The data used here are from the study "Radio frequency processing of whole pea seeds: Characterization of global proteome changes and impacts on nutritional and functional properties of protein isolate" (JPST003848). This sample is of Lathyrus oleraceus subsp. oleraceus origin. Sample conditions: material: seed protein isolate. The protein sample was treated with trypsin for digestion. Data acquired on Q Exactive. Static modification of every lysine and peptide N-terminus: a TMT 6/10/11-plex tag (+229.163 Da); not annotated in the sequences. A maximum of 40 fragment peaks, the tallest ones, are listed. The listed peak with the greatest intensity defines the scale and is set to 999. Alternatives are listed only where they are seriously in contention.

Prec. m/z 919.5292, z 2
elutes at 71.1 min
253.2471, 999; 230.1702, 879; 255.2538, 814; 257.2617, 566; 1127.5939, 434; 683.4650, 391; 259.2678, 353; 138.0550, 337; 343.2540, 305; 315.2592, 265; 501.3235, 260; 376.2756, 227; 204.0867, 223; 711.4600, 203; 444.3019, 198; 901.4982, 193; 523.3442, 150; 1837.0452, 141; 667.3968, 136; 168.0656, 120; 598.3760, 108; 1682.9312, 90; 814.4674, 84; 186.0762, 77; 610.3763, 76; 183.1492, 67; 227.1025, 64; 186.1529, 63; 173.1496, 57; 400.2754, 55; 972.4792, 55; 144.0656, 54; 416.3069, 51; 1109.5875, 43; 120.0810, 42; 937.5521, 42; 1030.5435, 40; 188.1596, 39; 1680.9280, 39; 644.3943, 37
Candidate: LTGPIPESFGSFK
Estimated confidence: almost certain, 99%
Alternatives: none
Monoisotopic mass: 1837.0391 Da
Error: +2.6 ppm
Bond coverage: 12 of 12
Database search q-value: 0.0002
Observed mass: 1837.044 Da
Peak identities: 120.08 imm F, 230.17 cleaved tag, 315.26 a1, 343.25 b1, 376.28 y1, 416.31 a2, 444.30 b2, 501.32 b3, 523.34 y2, 598.38 b4, 610.38 y3, 667.40 y4, 683.47 a5, 711.46 b5, 814.47 y5, 901.50 y6, 937.55 b7, 1030.54 y7, 1109.59 y8-H2O, 1127.59 y8